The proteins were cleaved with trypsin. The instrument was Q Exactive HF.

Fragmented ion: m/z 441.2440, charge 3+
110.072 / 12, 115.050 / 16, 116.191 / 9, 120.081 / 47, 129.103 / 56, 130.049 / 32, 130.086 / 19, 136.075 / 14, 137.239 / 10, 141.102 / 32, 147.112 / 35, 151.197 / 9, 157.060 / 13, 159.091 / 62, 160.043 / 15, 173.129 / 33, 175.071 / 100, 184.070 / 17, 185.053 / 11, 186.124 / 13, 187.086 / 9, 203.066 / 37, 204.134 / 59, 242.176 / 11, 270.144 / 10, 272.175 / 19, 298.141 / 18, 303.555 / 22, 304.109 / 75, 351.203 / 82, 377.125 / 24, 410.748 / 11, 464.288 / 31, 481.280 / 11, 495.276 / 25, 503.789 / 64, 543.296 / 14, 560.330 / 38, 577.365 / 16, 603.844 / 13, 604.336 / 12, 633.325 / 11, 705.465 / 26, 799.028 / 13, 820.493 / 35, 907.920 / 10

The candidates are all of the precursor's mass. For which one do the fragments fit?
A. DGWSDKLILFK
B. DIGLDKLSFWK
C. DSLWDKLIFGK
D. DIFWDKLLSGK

The answer is DSLWDKLIFGK, option C.

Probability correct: 99%
Matched peaks:
y1: 147.112
y2: 204.134
y3: 351.203
y4: 464.288
y5: 577.365
y6: 705.465
y7: 820.493
y7^2: 410.748
y8^2: 503.789
y9^2: 560.330
y10^2: 603.844
b2: 203.066
y1-18: 129.103
y1-17: 130.086
y2-18: 186.124
y8-17^2: 495.276
b2-18: 185.053
b3-18: 298.141
a2: 175.071
immonium F: 120.081
immonium W: 159.091